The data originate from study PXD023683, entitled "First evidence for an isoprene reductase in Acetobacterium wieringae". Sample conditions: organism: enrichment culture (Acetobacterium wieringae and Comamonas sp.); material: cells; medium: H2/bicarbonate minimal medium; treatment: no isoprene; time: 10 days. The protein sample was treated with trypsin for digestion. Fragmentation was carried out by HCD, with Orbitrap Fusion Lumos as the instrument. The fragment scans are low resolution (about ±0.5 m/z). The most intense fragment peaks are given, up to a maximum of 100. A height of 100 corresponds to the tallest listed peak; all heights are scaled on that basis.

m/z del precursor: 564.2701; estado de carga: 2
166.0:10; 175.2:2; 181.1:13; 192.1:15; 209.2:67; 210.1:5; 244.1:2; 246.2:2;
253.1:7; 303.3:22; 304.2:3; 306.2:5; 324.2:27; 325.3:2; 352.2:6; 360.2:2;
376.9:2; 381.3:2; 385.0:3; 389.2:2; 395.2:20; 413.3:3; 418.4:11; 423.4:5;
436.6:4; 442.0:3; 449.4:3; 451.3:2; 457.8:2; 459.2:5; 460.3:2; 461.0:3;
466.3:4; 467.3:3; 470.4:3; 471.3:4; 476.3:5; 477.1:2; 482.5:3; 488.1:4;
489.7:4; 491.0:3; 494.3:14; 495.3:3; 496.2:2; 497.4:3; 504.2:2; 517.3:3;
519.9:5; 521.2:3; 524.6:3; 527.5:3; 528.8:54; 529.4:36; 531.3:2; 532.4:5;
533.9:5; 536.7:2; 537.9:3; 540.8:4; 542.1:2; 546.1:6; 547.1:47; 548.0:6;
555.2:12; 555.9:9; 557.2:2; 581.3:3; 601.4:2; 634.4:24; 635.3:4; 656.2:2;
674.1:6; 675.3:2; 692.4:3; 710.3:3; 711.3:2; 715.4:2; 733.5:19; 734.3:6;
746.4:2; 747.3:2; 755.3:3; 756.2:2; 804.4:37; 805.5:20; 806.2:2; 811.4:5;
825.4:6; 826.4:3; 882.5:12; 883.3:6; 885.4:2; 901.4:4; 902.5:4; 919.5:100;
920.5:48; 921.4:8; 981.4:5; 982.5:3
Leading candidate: AHDAVSEDGVK
Confidence: confident
Not ruled out: nothing close
Modifications: none | Molecular formula: C46H74N14O19 | Mass error: +0.2 ppm | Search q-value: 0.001 | Residues whose order the peaks leave open: none
Marked peaks:
m/z 181.1: a(2)
m/z 192.1: b(2)-NH3
m/z 209.2: b(2)
m/z 246.2: y(2)
m/z 303.3: y(3)
m/z 306.2: b(3)-H2O
m/z 324.2: b(3)
m/z 395.2: b(4)
m/z 418.4: y(4)
m/z 476.3: b(5)-H2O
m/z 477.1: b(5)-H2O M+1
m/z 494.3: b(5)
m/z 495.3: b(5) M+1
m/z 528.8: y(10)++
m/z 555.2: precursor-H2O++
m/z 581.3: b(6)
m/z 634.4: y(6)
m/z 635.3: y(6) M+1
m/z 692.4: b(7)-H2O
m/z 710.3: b(7)
m/z 733.5: y(7)
m/z 734.3: y(7) M+1
m/z 804.4: y(8)
m/z 805.5: y(8) M+1
m/z 825.4: b(8)
m/z 826.4: b(8) M+1
m/z 882.5: b(9)
m/z 883.3: b(9) M+1
m/z 902.5: y(9)-NH3
m/z 919.5: y(9)
m/z 920.5: y(9) M+1
m/z 981.4: b(10)
m/z 982.5: b(10) M+1